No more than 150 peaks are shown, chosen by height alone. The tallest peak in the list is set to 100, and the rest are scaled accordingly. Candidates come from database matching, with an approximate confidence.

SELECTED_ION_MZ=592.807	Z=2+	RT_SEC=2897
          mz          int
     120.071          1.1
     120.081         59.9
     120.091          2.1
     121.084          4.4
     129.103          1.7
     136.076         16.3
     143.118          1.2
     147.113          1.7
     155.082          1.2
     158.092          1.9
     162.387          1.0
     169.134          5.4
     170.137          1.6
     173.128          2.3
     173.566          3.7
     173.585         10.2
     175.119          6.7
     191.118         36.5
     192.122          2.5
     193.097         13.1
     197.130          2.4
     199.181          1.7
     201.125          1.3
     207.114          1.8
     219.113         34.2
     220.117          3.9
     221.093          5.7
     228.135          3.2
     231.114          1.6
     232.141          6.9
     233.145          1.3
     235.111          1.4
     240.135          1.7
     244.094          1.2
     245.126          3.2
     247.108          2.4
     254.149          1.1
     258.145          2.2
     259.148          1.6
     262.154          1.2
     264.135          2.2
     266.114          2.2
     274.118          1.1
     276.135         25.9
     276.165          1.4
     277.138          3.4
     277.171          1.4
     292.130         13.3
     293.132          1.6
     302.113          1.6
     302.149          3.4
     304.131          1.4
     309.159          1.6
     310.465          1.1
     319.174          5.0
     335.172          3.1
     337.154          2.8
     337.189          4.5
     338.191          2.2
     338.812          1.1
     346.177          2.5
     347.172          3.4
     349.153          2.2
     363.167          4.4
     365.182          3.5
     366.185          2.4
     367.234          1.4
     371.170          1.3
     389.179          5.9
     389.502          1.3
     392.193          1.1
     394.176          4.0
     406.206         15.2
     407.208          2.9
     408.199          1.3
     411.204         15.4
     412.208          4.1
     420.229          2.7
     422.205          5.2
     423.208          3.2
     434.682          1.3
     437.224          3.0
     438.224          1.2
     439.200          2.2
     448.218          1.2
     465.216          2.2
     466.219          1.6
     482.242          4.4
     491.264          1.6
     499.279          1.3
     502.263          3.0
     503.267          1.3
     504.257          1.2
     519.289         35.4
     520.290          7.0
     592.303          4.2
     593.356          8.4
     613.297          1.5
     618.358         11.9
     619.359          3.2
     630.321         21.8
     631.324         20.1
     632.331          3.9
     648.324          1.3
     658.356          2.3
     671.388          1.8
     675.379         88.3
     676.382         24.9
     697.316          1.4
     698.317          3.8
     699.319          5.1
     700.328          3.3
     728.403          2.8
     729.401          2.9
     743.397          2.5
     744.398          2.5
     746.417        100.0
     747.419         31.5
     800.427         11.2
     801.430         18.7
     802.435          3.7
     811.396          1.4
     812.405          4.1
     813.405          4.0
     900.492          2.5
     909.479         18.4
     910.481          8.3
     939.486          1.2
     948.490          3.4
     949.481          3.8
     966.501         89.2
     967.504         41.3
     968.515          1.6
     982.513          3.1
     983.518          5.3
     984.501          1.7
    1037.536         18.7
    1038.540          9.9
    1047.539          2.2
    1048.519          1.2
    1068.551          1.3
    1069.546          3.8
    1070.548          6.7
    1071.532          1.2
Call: FAGYAGVISGSR, 0.99
Modified residues: none; Elemental formula: C53H81N15O16; Theoretical neutral mass: 1183.5986 Da; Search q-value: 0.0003; Protein: Secretoglobin family 2B member 24 (Scgb2b24, Q7M747); Location: 28-39; Termini: one end was not made by the enzyme
Fragment ions:
m/z 175.119: y1 +R
m/z 262.154: y2 +S
m/z 319.174: y3 +G
m/z 406.206: y4 +S
m/z 519.289: y5 +I
m/z 618.358: y6 +V
m/z 675.379: y7 +G
m/z 746.417: y8 +A
m/z 909.479: y9 +Y
m/z 966.501: y10 +G
m/z 1037.536: y11 +A
m/z 219.113: b2 +FA
m/z 276.135: b3 +G
m/z 439.200: b4 +Y
m/z 158.092: y1-NH3
m/z 245.126: y2-NH3
m/z 302.149: y3-NH3
m/z 389.179: y4-NH3
m/z 502.263: y5-NH3
m/z 658.356: y7-NH3
m/z 728.403: y8-H2O
m/z 948.490: y10-H2O
m/z 949.481: y10-NH3
m/z 191.118: a2
m/z 411.204: a4
m/z 173.128: IS-CO internal
m/z 193.097: GY-CO internal
m/z 201.125: IS internal
m/z 221.093: GY internal
m/z 228.135: AGV internal
m/z 240.135: ISG-H2O internal
m/z 258.145: ISG internal
m/z 292.130: AGY internal
m/z 349.153: GYAG internal
m/z 363.167: AGYA internal
m/z 120.081: immonium F
m/z 136.076: immonium Y
m/z 121.084: immonium F 13C
m/z 192.122: a2 13C
m/z 220.117: b2 13C
m/z 277.138: b3 13C
m/z 293.132: AGY internal 13C
m/z 407.208: y4 13C
m/z 412.208: a4 13C
m/z 503.267: y5-NH3 13C
m/z 520.290: y5 13C
m/z 619.359: y6 13C
m/z 676.382: y7 13C
m/z 747.419: y8 13C
m/z 910.481: y9 13C
m/z 967.504: y10 13C
m/z 968.515: y10 13C2
m/z 1038.540: y11 13C

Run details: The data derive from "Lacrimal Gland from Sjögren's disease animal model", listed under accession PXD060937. Taxon: Mus musculus. Experimental condition: material: lacrimal gland; strain: NOR/LtJ (NOD-derived); health: Sjögren's disease model (dry eye); time: 38 weeks of age; extract: urea lysate, S-Trap tryptic digest. The enzyme used for digestion was trypsin. The fragmentation method was HCD, and the measurements were made on Orbitrap Fusion ETD.